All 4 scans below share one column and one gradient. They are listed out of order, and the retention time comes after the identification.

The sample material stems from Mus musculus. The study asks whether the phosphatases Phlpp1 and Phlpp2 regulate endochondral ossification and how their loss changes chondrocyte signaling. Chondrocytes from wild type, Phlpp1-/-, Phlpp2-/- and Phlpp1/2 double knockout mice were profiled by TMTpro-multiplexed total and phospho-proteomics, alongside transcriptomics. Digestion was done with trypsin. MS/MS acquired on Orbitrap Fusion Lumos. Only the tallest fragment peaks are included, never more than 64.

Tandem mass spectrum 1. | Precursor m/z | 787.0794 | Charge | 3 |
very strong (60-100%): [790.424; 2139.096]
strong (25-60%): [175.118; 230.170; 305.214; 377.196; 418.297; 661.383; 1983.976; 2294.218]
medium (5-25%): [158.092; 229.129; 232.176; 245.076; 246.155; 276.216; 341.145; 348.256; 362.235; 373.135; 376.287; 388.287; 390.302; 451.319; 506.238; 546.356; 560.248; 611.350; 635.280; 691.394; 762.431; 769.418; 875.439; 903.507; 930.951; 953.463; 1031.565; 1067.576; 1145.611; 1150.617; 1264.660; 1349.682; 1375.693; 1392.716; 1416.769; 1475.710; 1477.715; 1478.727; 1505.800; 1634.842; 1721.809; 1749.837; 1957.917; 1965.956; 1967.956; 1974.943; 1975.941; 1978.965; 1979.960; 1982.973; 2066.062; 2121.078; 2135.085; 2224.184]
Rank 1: [TMTpro]-LQDEIQNM[Oxidation]K[TMTpro]EEMAR (confident)
Fragment assignments: 158.092 y1-NH3, 175.118 y1, 229.129 y2-NH3, 246.155 y2, 305.214 intact tag, 373.135 int(QDE), 377.196 y3, 390.302 a1, 418.297 b1, 506.238 y4, 546.356 b2, 635.280 y5, 661.383 b3, 691.394 int(K[TMTpro]EE), 762.431 a4, 790.424 b4, 903.507 b5, 1031.565 b6, 1067.576 y6, 1145.611 b7, 1150.617 y7-CH4SO, 1264.660 y8-CH4SO, 1392.716 y9-CH4SO, 1505.800 y10-CH4SO, 1634.842 y11-CH4SO
tR = 72.8 min

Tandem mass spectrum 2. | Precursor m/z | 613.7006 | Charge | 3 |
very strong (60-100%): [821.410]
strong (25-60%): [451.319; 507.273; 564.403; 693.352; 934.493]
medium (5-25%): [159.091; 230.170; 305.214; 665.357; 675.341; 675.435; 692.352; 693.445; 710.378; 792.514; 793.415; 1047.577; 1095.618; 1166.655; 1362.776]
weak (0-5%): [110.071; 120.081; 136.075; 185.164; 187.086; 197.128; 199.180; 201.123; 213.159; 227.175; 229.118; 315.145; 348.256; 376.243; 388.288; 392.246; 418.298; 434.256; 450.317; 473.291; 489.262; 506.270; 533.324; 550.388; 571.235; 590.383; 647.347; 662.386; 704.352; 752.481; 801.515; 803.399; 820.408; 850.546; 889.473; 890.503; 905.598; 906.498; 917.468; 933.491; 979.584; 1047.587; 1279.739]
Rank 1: [TMTpro]-SDWQLIVELK[TMTpro] (confident)
Fragment assignments: 159.091 imm. W, 185.164 int(IV-CO), 199.180 int(LI-CO), 201.123 int(VE-CO), 213.159 int(IV), 227.175 int(LI), 229.118 int(VE), 305.214 intact tag, 315.145 int(WQ), 392.246 b1, 451.319 y1, 489.262 b2-H2O, 507.273 b2, 564.403 y2, 665.357 a3, 675.341 b3-H2O, 675.435 y3-H2O, 693.352 b3, 693.445 y3, 792.514 y4, 793.415 a4, 803.399 b4-H2O, 821.410 b4, 905.598 y5, 906.498 a5, 917.468 b5-NH3, 934.493 b5, 1047.577 b6
tR = 113.8 min

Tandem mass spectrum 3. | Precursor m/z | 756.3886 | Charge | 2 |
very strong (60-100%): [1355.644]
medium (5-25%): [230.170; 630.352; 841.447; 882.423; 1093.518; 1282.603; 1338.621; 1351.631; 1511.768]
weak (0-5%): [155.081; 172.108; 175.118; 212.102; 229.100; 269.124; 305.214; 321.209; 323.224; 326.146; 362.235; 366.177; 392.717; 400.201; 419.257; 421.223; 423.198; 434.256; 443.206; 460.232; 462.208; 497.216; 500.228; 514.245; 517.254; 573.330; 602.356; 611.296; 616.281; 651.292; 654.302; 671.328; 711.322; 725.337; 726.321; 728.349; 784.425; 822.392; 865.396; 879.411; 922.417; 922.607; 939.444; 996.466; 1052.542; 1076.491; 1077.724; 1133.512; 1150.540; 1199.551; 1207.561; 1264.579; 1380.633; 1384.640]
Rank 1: [TMTpro]-GGPGGPGGPGGPMGR (confident)
Fragment assignments: 175.118 y1, 212.102 int(GPG), 269.124 int(GPGG), 305.214 intact tag, 362.235 b1, 366.177 int(PGGPG), 419.257 b2, 423.198 int(PGGPGG), 443.206 y4-NH3, 460.232 y4, 497.216 int(PGGPMG), 500.228 y5-NH3, 517.254 y5, 573.330 b4, 602.356 a5, 630.352 b5, 654.302 y7-NH3, 671.328 y7, 711.322 y8-NH3, 728.349 y8, 784.425 b7, 841.447 b8, 865.396 y10-NH3, 882.423 y10, 922.417 y11-NH3, 939.444 y11, 996.466 y12, 1052.542 b11, 1076.491 y13-NH3, 1093.518 y13, 1133.512 y14-NH3, 1150.540 y14, 1511.768 parent
tR = 42.8 min

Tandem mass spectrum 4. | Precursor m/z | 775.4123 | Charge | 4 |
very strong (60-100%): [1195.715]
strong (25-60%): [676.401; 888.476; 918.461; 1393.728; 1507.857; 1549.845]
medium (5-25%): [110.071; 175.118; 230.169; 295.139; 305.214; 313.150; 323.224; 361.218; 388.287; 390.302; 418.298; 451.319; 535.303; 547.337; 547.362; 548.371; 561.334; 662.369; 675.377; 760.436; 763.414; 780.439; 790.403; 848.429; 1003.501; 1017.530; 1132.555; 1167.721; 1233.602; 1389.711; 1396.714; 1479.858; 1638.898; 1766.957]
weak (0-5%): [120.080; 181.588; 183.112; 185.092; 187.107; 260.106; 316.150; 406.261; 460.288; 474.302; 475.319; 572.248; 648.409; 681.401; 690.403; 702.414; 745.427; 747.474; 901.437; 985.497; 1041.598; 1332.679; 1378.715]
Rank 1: [TMTpro]-TEIDK[TMTpro]PSQMQVTDVQDNSISVR (confident)
Fragment assignments: 175.118 y1, 185.092 int(PS), 187.107 int(SV), 260.106 int(QM), 295.139 int(PSQ-H2O), 305.214 intact tag, 313.150 int(PSQ), 316.150 int(VTD), 361.218 y3, 406.261 b1, 474.302 y4, 535.303 b2, 561.334 y5, 572.248 int(PSQMQ), 675.377 y6, 681.401 b7-H2O++, 690.403 b7++, 745.427 b8-H2O++, 763.414 b4, 790.403 y7, 901.437 y8-NH3, 918.461 y8, 1017.530 y9, 1132.555 y10, 1167.721 a5, 1195.715 b5, 1233.602 y11, 1332.679 y12, 1479.858 a8, 1507.857 b8, 1638.898 b9, 1766.957 b10
tR = 75.4 min